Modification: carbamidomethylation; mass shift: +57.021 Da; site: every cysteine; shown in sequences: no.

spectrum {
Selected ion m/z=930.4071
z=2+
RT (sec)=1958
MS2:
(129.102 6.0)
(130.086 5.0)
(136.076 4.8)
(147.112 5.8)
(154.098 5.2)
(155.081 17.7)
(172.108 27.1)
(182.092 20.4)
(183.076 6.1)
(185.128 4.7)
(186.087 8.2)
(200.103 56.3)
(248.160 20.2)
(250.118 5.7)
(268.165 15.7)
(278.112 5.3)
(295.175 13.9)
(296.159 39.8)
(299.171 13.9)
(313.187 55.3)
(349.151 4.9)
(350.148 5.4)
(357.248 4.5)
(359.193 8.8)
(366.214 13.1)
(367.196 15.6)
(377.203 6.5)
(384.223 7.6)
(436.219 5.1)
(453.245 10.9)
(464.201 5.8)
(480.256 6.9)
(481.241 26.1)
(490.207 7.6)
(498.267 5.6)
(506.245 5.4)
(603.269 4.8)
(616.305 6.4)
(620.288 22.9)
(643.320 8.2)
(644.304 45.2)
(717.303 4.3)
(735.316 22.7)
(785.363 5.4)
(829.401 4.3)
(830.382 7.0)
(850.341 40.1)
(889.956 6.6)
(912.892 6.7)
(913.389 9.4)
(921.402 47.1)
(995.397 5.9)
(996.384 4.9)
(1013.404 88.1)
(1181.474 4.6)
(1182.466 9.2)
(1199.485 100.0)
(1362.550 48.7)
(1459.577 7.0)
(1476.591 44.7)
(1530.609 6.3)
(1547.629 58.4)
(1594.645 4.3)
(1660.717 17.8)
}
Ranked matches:
1. QAIANYWYDDNEETK: 0.99
Modifications: none
Theoretical neutral mass: 1858.8010 Da
Explained intensity: 90%
Backbone bonds with an ion: 13 of 14
Neutral mass: 1858.800 Da
Order not fixed by the main ion series: Q1-A2
What each peak is: 129.102 = y1-H2O, 130.086 = y1-NH3, 136.076 = imm(Y), 147.112 = y1, 172.108 = a2, 182.092 = b2-H2O, 183.076 = b2-NH3, 185.128 = int. AI, 186.087 = int. AN, 200.103 = b2, 248.160 = y2, 250.118 = int. NY-CO, 278.112 = int. NY, 295.175 = b3-H2O, 296.159 = b3-NH3, 299.171 = int. IAN, 313.187 = b3, 349.151 = int. ANY, 350.148 = int. YW, 359.193 = y3-H2O, 366.214 = b4-H2O, 367.196 = b4-NH3, 377.203 = y3, 384.223 = b4, 480.256 = b5-H2O, 481.241 = b5-NH3, 498.267 = b5, 506.245 = y4, 620.288 = y5, 643.320 = b6-H2O, 644.304 = b6-NH3, 717.303 = y6-H2O, 735.316 = y6, 829.401 = b7-H2O, 830.382 = b7-NH3, 850.341 = y7, 921.402 = precursor-H2O++, 995.397 = y8-H2O, 996.384 = y8-NH3, 1013.404 = y8, 1181.474 = y9-H2O, 1182.466 = y9-NH3, 1199.485 = y9, 1362.550 = y10, 1459.577 = y11-NH3, 1476.591 = y11, 1530.609 = y12-NH3, 1547.629 = y12, 1594.645 = b13-H2O, 1660.717 = y13

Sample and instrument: Organism(s): Nezara viridula. Cleavage enzyme: trypsin. Spectra were acquired on Q Exactive Plus.